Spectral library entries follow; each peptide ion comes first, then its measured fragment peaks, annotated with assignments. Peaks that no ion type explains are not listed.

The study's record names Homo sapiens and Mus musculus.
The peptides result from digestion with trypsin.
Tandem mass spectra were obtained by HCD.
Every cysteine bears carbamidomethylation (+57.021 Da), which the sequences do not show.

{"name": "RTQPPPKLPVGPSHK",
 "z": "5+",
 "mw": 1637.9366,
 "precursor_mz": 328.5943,
 "x": [110.071,129.102,129.113,130.086,147.113,155.081,226.155,234.631,240.145,258.155,263.142,284.170,339.239,361.204,386.215,436.294,459.783,468.256,525.279,530.317,703.387,721.400,834.483],
 "intensity": [34,100,19,32,44,13,28,14,24,44,25,16,16,22,81,18,20,16,77,19,12,23,11],
 "annotation": ["imm(H)","y1-H2O","a1","y1-NH3","y1","int(GP)","int(PK)","y4++","b2-H2O","b2","y5++","y2","int(PKL)","y7++","b3","int(PPKL)","b8++","y4","y5","y10++","y7-H2O","y7","y8"]}
P(correct): 99%

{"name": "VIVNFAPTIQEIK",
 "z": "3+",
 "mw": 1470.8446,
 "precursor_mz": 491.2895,
 "x": [120.081,129.102,130.087,147.113,185.164,213.161,260.196,361.184,414.741,426.272,440.250,500.268,517.299,545.340,569.294,573.341,630.381,731.427,810.474,811.468,828.481,899.516,1046.576],
 "intensity": [66,100,17,26,50,30,11,25,11,17,7,8,9,7,13,15,12,16,8,9,76,8,7],
 "annotation": ["imm(F)","y1-H2O","y1-NH3","y1","a2","b2","y2","int(VNF)","y7++","b4","int(PTIQ)","y4-NH3","y4","a5","int(PTIQE)","b5","y5","y6","y7-H2O","y7-NH3","y7","y8","y9"]}
P(correct): 99%